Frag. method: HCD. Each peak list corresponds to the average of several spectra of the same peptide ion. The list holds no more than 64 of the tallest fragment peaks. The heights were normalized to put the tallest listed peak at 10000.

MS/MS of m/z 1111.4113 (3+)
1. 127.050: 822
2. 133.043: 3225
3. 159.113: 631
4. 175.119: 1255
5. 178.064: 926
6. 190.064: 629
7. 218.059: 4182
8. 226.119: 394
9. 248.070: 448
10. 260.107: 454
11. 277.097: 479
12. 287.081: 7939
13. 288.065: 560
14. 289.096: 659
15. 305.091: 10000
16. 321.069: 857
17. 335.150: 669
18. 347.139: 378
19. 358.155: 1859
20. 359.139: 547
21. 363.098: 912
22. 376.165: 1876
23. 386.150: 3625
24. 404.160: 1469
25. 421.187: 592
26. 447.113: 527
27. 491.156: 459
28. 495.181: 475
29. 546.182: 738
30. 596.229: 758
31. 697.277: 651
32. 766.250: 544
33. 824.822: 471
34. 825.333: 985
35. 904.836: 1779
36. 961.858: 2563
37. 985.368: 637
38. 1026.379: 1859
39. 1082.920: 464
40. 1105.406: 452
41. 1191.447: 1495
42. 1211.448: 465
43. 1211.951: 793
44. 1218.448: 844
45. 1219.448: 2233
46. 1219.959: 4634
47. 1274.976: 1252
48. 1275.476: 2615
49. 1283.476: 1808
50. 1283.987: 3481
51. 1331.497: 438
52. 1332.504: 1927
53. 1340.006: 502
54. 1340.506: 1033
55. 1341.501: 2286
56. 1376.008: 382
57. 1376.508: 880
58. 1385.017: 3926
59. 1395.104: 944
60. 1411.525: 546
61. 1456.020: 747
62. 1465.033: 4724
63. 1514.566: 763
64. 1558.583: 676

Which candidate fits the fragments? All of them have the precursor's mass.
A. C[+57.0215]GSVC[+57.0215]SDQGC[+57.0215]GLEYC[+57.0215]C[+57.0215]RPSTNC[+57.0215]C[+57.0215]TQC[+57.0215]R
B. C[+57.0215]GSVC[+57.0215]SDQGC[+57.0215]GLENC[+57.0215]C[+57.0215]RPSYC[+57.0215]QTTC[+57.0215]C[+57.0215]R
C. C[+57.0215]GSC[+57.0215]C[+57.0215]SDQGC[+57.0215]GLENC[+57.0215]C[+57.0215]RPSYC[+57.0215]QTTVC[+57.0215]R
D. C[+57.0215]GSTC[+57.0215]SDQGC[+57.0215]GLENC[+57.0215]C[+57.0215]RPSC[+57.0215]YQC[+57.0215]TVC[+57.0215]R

B fits best.

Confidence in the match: very strong
Labelled peaks:
305.09: b3
287.08: b3-H2O
1465.03: y23^2
1219.96: y19^2
218.06: b2
1385.02: y22^2
386.15: b4-H2O
1283.99: y20^2
133.04: a1
1275.48: y20-NH3^2
961.86: y14^2
1341.50: y21^2
1332.50: y10
376.17: a4
1026.38: y15^2
904.84: y13^2
1191.45: y18^2
404.16: b4
175.12: y1
1274.98: y20-H2O^2
825.33: y6
363.10: C[+57.0215]SD internal
1376.51: y22-NH3^2
321.07: C[+57.0215]C[+57.0215] internal
1218.45: y9-NH3
1211.95: y19-NH3^2+i
1514.57: y24^2
596.23: y4
1456.02: y23-H2O^2
546.18: b5-H2O
335.15: y2
289.10: C[+57.0215]Q internal
697.28: y5
985.37: y7
190.06: a2
766.25: b7
277.10: a3
495.18: y3
824.82: y12^2
1211.45: y19-NH3^2
1082.92: y16^2
491.16: C[+57.0215]SDQ internal
260.11: VC[+57.0215] internal
1105.41: p-H2O^3
248.07: C[+57.0215]S internal
1376.01: y22-H2O^2
347.14: SVC[+57.0215] internal